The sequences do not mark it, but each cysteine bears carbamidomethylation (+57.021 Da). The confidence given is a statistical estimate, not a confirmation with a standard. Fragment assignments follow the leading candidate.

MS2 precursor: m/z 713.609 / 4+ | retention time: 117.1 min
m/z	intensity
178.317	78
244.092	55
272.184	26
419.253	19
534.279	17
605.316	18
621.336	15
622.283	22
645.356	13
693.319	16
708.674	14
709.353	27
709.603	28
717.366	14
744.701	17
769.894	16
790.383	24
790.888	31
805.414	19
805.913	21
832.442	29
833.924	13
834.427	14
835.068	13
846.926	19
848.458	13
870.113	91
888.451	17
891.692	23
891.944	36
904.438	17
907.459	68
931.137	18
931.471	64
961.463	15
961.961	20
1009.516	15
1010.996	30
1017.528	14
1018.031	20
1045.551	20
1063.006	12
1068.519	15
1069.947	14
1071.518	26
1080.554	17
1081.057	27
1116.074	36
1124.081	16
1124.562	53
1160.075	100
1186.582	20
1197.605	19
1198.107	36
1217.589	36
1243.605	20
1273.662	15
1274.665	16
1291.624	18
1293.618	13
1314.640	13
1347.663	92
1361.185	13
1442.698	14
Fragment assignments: [(244.092, "b2"), (272.184, "z2"), (419.253, "z3"), (534.279, "z4"), (605.316, "z5"), (621.336, "y5"), (622.283, "c5"), (693.319, "c6"), (709.353, "prec-NH3++++"), (709.603, "prec-NH3++++ isotope"), (769.894, "z13++"), (790.383, "c15++"), (790.888, "c15++ isotope"), (805.414, "z14++"), (805.913, "z14++ isotope"), (832.442, "z7"), (833.924, "z15++"), (834.427, "z15++ isotope"), (846.926, "c16++"), (848.458, "y7"), (870.113, "y24+++"), (904.438, "c17++"), (907.459, "z25+++"), (961.463, "c18++"), (961.961, "c18++ isotope"), (1009.516, "z18++"), (1010.996, "c19++"), (1017.528, "y18++"), (1018.031, "y18++ isotope"), (1045.551, "z9"), (1068.519, "b10"), (1080.554, "z20++"), (1081.057, "z20++ isotope"), (1116.074, "z21++"), (1124.081, "y21++"), (1124.562, "c21++"), (1160.075, "c22++"), (1186.582, "c11"), (1197.605, "z22++"), (1198.107, "z22++ isotope"), (1217.589, "c23++"), (1243.605, "c12"), (1273.662, "z11"), (1274.665, "z11+H"), (1314.640, "c13"), (1347.663, "c25++"), (1442.698, "c14")]
Top candidate: DQPTYAAAHITGAQHLDNVNIADFIR
Estimated confidence: secure, 99%
Modified residues: none
Elemental formula: C125H191N37O40
Calculated mass: 2850.4049 Da
Bonds covered: 21 of 25
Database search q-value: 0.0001
Precursor neutral mass: 2850.407 Da
Residues the ladder does not order: P3-T4, H9-I10, N20-I21

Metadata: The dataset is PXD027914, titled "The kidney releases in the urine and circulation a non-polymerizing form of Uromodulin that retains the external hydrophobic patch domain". Recorded for this sample: organism: Homo sapiens; method: Orbitrap Fusion Lumos, trypsin digest, EThcD. Enzyme used for proteolysis: trypsin. Fragmentation type: EThcD.